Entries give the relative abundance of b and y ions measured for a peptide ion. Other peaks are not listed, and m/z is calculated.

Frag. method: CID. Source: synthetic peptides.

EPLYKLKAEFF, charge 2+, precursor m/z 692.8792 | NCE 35
313.155	208	y(2)
442.197	83	y(3)
472.284	125	b(8)++
503.250	208	b(4)
513.234	42	y(4)
523.289	83	y(8)++
579.832	333	y(9)++
610.340	250	b(10)++
628.358	999	y(10)++
631.345	166	b(5)
641.329	250	y(5)
744.429	42	b(6)
754.413	208	y(6)
872.524	42	b(7)
882.508	291	y(7)
1045.572	125	y(8)
1072.604	83	b(9)
1158.656	83	y(9)

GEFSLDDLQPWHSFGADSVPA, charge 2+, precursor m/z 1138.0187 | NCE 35
649.283	10	b(6)
764.310	10	b(7)
858.886	20	b(15)++
877.394	40	b(8)
894.405	20	b(16)++
951.918	70	b(17)++
971.453	50	y(18)++
987.453	70	y(10)
995.434	60	b(18)++
1005.452	90	b(9)
1044.969	999	b(19)++
1093.495	30	b(20)++
1102.505	20	b(10)
1173.532	20	y(11)
1270.585	120	y(12)
1398.644	20	y(13)
1511.728	10	y(14)
1512.675	20	b(13)
1659.744	20	b(14)
1787.802	20	b(16)
1902.829	10	b(17)

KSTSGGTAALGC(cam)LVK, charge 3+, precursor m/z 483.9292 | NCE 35
147.113	50	y(1)
216.134	20	b(2)
246.181	80	y(2)
260.152	10	y(4)++
288.662	20	y(5)++
310.156	10	b(7)++
345.674	250	b(8)++
359.265	30	y(3)
380.723	290	y(7)++
404.214	20	b(4)
416.241	60	y(8)++
437.735	789	b(10)++
461.235	10	b(5)
466.246	120	b(11)++
495.276	10	y(10)++
518.257	20	b(6)
519.296	80	y(4)
523.787	10	y(11)++
546.261	20	b(12)++
567.303	40	y(12)++
576.317	999	y(5)
602.803	240	b(13)++
617.827	30	y(13)++
619.305	80	b(7)
652.337	599	b(14)++
661.343	20	y(14)++
689.401	240	y(6)
690.342	170	b(8)
760.439	100	y(7)
761.379	200	b(9)

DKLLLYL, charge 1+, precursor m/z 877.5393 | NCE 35
295.165	30	y(2)
357.213	60	b(3)
470.297	230	b(4)
521.333	30	y(4)
583.381	609	b(5)
634.417	30	y(5)
746.445	999	b(6)
762.512	40	y(6)

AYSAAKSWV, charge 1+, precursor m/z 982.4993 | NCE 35
304.166	10	y(2)
322.140	10	b(3)
391.198	10	y(3)
393.177	30	b(4)
464.214	230	b(5)
519.293	150	y(4)
590.330	90	y(5)
592.309	240	b(6)
661.367	160	y(6)
679.341	549	b(7)
748.399	110	y(7)
865.420	999	b(8)
911.462	30	y(8)

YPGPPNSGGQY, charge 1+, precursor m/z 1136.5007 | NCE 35
511.215	20	y(5)
512.250	10	b(5)
625.258	20	y(6)
626.293	50	b(6)
713.325	60	b(7)
722.310	200	y(7)
770.347	30	b(8)
819.363	689	y(8)
827.368	40	b(9)
876.385	999	y(9)
955.427	250	b(10)
973.437	400	y(10)

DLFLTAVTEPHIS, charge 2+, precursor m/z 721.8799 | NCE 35
229.118	33	b(2)
376.187	180	b(3)
427.224	16	y(8)++
477.748	33	y(9)++
489.271	213	b(4)
534.290	16	y(10)++
582.288	33	y(5)
590.318	213	b(5)
607.824	82	y(11)++
612.817	164	b(11)++
661.356	557	b(6)
664.366	49	y(12)++
669.359	33	b(12)++
683.336	999	y(6)
760.424	786	b(7)
782.404	622	y(7)
853.441	377	y(8)
861.472	16	b(8)
954.489	410	y(9)
1067.573	115	y(10)
1214.642	33	y(11)

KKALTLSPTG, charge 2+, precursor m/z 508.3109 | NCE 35
177.087	44	y(2)
257.197	44	b(2)
274.140	599	y(3)
328.234	44	b(3)
361.172	333	y(4)
371.745	22	b(7)++
420.271	178	b(8)++
441.318	289	b(4)
444.263	22	y(9)++
470.795	466	b(9)++
474.256	67	y(5)
542.366	178	b(5)
575.304	111	y(6)
655.450	511	b(6)
688.388	22	y(7)
742.482	999	b(7)
759.425	44	y(8)
839.535	44	b(8)
887.520	89	y(9)

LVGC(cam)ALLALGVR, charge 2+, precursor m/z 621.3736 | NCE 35
175.119	10	y(1)
213.160	170	b(2)
270.181	30	b(3)
274.187	100	y(2)
331.209	539	y(3)
430.212	90	b(4)
444.293	470	y(4)
486.787	30	y(9)++
501.249	160	b(5)
515.330	909	y(5)
564.832	60	y(11)++
614.333	230	b(6)
628.414	559	y(6)
727.417	380	b(7)
741.498	380	y(7)
798.454	340	b(8)
812.535	370	y(8)
911.538	350	b(9)
968.560	90	b(10)
972.566	80	y(9)
1029.587	999	y(10)
1067.628	110	b(11)

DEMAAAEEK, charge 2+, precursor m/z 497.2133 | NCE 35
245.077	539	b(2)
276.155	50	y(2)
375.179	90	y(7)++
376.117	290	b(3)
405.198	110	y(3)
439.700	20	y(8)++
447.154	290	b(4)
476.235	290	y(4)
518.192	130	b(5)
547.272	539	y(5)
589.229	90	b(6)
618.309	769	y(6)
718.271	60	b(7)
749.350	999	y(7)
847.314	40	b(8)